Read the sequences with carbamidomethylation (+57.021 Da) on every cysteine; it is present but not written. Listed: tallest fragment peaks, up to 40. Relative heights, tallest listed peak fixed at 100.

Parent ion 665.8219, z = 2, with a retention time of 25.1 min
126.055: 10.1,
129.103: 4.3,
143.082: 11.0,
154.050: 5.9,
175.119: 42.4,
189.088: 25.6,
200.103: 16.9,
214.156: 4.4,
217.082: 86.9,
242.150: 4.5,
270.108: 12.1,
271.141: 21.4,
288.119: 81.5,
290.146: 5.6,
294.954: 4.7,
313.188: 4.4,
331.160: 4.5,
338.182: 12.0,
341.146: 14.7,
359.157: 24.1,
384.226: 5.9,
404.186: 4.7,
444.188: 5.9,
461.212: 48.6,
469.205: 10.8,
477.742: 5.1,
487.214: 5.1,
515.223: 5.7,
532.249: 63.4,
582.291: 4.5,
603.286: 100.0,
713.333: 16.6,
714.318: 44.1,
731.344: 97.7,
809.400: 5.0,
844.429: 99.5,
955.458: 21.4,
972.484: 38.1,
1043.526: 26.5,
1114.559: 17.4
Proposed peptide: SEAAQLQAAGNDR
Est. probability: 99%
Modifications: none
Molecular formula: C52H87N19O22
Calculated monoisotopic mass: 1329.6273 Da
Explained intensity: 96%
Bond coverage: 11 of 12
Observed mass: 1329.629 Da
Peak assignments: 603.286 (y6), 844.429 (y8), 731.344 (y7), 217.082 (b2), 288.119 (b3), 532.249 (y5), 461.212 (y4), 714.318 (y7-NH3), 175.119 (y1), 972.484 (y9), 1043.526 (y10), 189.088 (a2), 359.157 (b4), 271.141 (int. AAQ), 955.458 (y9-NH3), 1114.559 (y11), 200.103 (int. AQ), 713.333 (y7-H2O), 341.146 (b4-H2O), 270.108 (b3-H2O), 143.082 (int. AA), 469.205 (b5-H2O), 384.226 (int. AAQL), 444.188 (y4-NH3), 515.223 (y5-NH3), 290.146 (y2), 487.214 (b5), 477.742 (y9-H2O^2+), 404.186 (y3), 582.291 (b6-H2O), 331.160 (a4), 242.150 (int. QL), 313.188 (int. AQL), 214.156 (int. QL-CO)

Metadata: The sample was prepared from Homo sapiens. The data were collected using HCD fragmentation.